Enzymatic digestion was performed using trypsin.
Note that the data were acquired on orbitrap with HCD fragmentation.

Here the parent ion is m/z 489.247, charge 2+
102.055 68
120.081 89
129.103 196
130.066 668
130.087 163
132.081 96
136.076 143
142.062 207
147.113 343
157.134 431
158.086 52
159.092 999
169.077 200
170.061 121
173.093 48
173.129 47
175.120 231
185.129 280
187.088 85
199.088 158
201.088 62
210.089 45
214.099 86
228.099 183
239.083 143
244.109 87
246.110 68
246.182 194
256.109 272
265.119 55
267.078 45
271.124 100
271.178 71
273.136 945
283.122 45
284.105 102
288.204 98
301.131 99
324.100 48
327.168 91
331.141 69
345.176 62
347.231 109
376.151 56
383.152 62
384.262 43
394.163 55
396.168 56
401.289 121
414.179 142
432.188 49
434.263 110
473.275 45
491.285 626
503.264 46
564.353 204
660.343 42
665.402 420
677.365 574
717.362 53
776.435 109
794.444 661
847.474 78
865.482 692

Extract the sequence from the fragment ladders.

At charge 2+, a precursor m/z of 489.247 gives a neutral mass of 976.479 Da.

y ions in order from the C-terminus, measured from water plus a proton (19.018):
y1 147.113: +128.095 = K
y2 246.182: +99.069 = V
y3 347.231: +101.049 = T
y4 434.263: +87.032 = S
y5 491.285: +57.022 = G
y6 677.365: +186.080 = W
Subtracting the last y ion from MH+: 300.12 = a gap (could be H + Y, or N + W, in either order)

That gives [300.12 Da]WGSTVK; these steps do not settle the rest.

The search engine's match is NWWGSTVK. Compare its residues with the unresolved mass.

- NW: calculated 300.122, observed 300.12
The peptide's calculated mass is 976.477 Da.

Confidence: very strong
Peaks accounted for:
129.103: y1-H2O
130.087: y1-NH3
147.113: y1
159.092: imm(W)
228.099: internal GST-H2O
246.110: internal GST
246.182: y2
273.136: a2
283.122: b2-H2O
284.105: b2-NH3
301.131: b2
331.141: internal WGS
345.176: internal GSTV
347.231: y3
432.188: internal WGST
434.263: y4
473.275: y5-H2O
491.285: y5
660.343: y6-NH3
677.365: y6